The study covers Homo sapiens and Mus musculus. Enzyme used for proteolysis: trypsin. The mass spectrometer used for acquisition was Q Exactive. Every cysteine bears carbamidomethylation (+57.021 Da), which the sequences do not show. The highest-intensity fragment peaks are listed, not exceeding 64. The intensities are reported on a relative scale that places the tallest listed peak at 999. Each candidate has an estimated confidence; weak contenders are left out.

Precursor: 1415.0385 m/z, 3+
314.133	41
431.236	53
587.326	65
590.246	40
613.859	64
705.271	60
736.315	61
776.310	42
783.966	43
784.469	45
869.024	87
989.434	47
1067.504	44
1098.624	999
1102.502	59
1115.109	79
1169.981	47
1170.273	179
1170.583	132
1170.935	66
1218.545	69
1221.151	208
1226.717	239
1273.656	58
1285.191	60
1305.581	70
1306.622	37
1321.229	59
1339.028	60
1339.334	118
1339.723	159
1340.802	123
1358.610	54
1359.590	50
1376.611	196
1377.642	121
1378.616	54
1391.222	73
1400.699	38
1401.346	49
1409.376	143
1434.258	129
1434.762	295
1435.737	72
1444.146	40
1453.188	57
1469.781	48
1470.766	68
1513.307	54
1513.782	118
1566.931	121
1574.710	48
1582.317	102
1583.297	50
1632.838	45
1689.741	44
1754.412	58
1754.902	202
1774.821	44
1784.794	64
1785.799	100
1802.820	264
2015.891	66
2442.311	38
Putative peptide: IDSYQEPFTHSAPESIPDTFEDAVNILKPSTIIGVAGAGR
Match confidence: 0.90
Close rivals: none in contention
Modified residues: none
Calculated monoisotopic mass: 4242.1121 Da
Share of listed intensity explained: 65%
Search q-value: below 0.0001
Taxon: Homo sapiens
Neutral mass: 4242.094 Da
Order not shown by the fragments: I1-E6, P7-H10, P13-E14, P17-D18, T19-D22, A23-V24, N25-L27, P29-I33, G34-V35, A36-R40
Assignments: 431.236 (y5+), 587.326 (y7+), 1098.624 (y12+), 1226.717 (y13+), 613.859 (y13++), 1566.931 (y16+), 783.966 (y16++), 869.024 (y18++), 1115.109 (y22++), 1221.151 (y24++), 1321.229 (y26++), 1434.258 (y28++), 1469.781 (y29++), 1513.307 (y30++), 1754.412 (y34++), 736.315 (b6+), 1218.545 (b10+), 1305.581 (b11+), 1376.611 (b12+), 1689.741 (b15+), 1802.820 (b16+), 590.246 (b5-NH3+), 1358.610 (b12-H2O+), 1359.590 (b12-NH3+), 1784.794 (b16-H2O+), 1785.799 (b16-NH3+), 1444.146 (b26-NH3++), 1774.821 (a16+), 1409.376 (parent-NH3+++), 314.133 (int. PES), 705.271 (int. PDTFED), 784.469 (y16++ M+1), 1434.762 (y28++ M+1), 1754.902 (y34++ M+1)